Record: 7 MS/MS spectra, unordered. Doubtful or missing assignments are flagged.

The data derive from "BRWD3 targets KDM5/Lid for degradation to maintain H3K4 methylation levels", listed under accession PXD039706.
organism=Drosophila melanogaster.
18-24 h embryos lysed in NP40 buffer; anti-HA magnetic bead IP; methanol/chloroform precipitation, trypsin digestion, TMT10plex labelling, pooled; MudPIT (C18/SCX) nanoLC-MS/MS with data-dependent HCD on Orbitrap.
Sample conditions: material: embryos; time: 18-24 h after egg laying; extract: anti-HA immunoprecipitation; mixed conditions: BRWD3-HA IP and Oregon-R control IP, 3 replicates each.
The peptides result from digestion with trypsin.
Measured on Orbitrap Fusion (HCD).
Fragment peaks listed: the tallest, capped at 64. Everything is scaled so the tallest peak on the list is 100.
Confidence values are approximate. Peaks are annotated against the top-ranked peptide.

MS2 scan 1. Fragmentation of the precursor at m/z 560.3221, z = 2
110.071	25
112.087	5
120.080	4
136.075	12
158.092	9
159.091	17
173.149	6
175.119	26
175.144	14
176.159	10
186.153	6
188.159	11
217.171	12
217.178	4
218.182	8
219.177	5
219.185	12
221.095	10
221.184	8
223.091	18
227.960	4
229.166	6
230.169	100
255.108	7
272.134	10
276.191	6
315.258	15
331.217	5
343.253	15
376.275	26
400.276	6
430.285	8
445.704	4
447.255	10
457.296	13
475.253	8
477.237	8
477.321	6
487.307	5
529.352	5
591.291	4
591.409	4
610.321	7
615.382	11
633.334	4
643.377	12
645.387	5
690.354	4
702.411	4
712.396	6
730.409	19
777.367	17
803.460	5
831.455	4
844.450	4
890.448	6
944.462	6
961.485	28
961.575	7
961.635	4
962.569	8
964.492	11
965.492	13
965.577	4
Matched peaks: 175.119 y1 +R | 477.237 y4 +SQS | 633.334 y5 +R | 690.354 y6 +G | 803.460 y7 +I | 430.285 b2 +[TMT6plex]-SI | 487.307 b3 +G | 158.092 y1-NH3 | 112.087 immonium R-NH3 | 230.169 whole tag
Candidate: [TMT6plex]-SIGRSQSR
Assignment confidence: toss-up, 55%
Not ruled out: anything else - toss-up, 45%
Neutral mass: 1118.630 Da

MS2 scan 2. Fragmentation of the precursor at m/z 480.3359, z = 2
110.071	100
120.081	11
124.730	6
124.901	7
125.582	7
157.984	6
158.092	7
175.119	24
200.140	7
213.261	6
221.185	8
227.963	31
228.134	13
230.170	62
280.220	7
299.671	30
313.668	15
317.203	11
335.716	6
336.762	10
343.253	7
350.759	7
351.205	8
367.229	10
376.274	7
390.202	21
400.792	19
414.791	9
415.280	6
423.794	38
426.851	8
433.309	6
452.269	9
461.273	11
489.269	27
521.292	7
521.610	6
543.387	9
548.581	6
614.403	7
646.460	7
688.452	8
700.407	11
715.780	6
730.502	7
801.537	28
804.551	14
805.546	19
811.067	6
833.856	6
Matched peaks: none
Candidate: unknown
Neutral mass: 958.657 Da

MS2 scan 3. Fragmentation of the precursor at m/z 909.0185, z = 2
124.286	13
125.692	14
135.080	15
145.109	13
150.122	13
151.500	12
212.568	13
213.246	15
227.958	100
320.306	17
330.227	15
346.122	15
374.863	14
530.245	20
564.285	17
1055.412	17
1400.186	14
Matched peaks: 346.122 b3 +[Acetyl]-TSD | 530.245 b5 +IA
Candidate: [Acetyl]-TSDIAMQLIAILEK[TMT6plex]
Assignment confidence: toss-up, 40%
Not ruled out: anything else - toss-up, 60%
Neutral mass: 1816.022 Da

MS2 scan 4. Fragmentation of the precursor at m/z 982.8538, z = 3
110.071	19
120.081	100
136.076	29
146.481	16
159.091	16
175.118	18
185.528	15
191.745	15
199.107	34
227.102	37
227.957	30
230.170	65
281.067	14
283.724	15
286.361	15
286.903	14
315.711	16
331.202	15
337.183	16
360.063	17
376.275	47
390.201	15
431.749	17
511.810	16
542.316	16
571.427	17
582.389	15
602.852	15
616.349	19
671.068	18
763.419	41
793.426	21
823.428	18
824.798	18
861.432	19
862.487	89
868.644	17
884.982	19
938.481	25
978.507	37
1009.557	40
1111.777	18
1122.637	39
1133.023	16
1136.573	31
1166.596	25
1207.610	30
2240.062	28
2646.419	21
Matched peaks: 376.275 y1 +K[TMT6plex] | 793.426 y5 | 978.507 y7 +GQ | 1136.573 y9 +SA | 1207.610 y10 +A | 616.349 b4 | 763.419 b5 +F | 862.487 b6 +V | 1009.557 b7 +F | 1122.637 b8 +L | 120.081 immonium F | 230.170 whole tag
Candidate: [TMT6plex]-ALSDFVFLGSC[Carbamidomethyl]SLLASAGQSSENK[TMT6plex]
Assignment confidence: very likely, 90%
Source protein: Uncharacterized protein DmX (Rbcn-3A, Q24593)
Species: Drosophila melanogaster
Neutral mass: 2945.540 Da

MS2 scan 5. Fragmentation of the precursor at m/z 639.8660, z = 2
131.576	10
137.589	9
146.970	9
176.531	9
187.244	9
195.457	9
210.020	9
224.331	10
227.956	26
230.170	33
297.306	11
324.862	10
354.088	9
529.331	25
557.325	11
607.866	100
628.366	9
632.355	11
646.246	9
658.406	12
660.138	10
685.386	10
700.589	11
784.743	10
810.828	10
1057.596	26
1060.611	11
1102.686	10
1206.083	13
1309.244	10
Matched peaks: 557.325 b4 | 628.366 b5 +A | 685.386 b6 +G | 658.406 y5-CH4SO | 529.331 a4 | 607.866 prec-CH4SO++ | 230.170 whole tag
Candidate: [TMT6plex]-NGGVAGM[Oxidation]AK[TMT6plex]
Assignment confidence: toss-up, 55%
Not ruled out: anything else - toss-up, 45%
Neutral mass: 1277.717 Da

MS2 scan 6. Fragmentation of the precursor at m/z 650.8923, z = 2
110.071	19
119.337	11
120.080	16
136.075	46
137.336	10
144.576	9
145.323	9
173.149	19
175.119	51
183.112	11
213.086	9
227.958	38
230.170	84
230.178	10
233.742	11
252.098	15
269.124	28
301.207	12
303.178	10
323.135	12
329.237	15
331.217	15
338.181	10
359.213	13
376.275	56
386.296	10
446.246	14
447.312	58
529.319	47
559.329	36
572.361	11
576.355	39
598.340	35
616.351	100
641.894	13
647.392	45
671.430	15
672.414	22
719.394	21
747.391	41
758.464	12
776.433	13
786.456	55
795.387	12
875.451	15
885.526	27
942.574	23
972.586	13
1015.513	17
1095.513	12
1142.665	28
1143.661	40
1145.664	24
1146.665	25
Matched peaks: 175.119 y1 +R | 303.178 y2 +Q | 942.574 y8 | 359.213 b1 +[TMT6plex]-E | 446.246 b2 +S | 559.329 b3 +I | 672.414 b4 +L | 786.456 b5 +N | 885.526 b6 +V | 331.217 a1 | 758.464 a5 | 641.894 prec-H2O++ | 230.170 whole tag
Candidate: [TMT6plex]-ESILNVLQR
Assignment confidence: very likely, 95%
Source protein: FI18001p1 (Dmel\CG8915, Q9VX63)
Species: Drosophila melanogaster
Neutral mass: 1299.770 Da

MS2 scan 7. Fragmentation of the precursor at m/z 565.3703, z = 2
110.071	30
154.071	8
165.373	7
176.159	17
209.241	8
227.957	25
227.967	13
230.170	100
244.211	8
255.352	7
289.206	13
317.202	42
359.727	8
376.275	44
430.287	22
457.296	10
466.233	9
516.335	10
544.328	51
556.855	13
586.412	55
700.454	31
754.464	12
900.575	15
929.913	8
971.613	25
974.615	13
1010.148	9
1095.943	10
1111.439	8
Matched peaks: none
Candidate: no peptide assigned
Neutral mass: 1128.726 Da